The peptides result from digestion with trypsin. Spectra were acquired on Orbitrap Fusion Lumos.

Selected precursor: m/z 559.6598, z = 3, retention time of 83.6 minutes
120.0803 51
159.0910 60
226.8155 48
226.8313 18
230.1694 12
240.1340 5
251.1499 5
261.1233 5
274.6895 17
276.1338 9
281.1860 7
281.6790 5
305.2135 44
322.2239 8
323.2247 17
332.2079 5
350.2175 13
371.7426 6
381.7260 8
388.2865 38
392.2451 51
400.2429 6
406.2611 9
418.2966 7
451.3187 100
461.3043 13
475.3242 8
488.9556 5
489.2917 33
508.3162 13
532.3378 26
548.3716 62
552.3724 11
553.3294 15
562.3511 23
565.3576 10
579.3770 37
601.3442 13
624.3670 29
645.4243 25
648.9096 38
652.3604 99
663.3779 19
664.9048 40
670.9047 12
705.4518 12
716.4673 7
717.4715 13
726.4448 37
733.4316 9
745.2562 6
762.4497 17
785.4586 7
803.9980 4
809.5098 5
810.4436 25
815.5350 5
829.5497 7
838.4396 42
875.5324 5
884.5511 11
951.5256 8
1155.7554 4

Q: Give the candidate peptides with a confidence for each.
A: (tmtpro)-SPYWIFQK(tmtpro)
Confidence: confident, 99%

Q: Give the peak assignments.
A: 451.3187 (y1), 579.3770 (y2), 726.4448 (y3), 392.2451 (b1), 652.3604 (b3), 838.4396 (b4), 951.5256 (b5), 562.3511 (y2-NH3), 281.6790 (y2-NH3 2+), 461.3043 (a2), 624.3670 (a3), 810.4436 (a4), 261.1233 (internal-PY), 276.1338 (internal-FQ), 120.0803 (immonium F), 159.0910 (immonium W), 305.2135 (intact tag)

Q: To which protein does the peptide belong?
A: Methyltransferase-related protein (Bd1311, Q6MNE7), residues 209 to 216.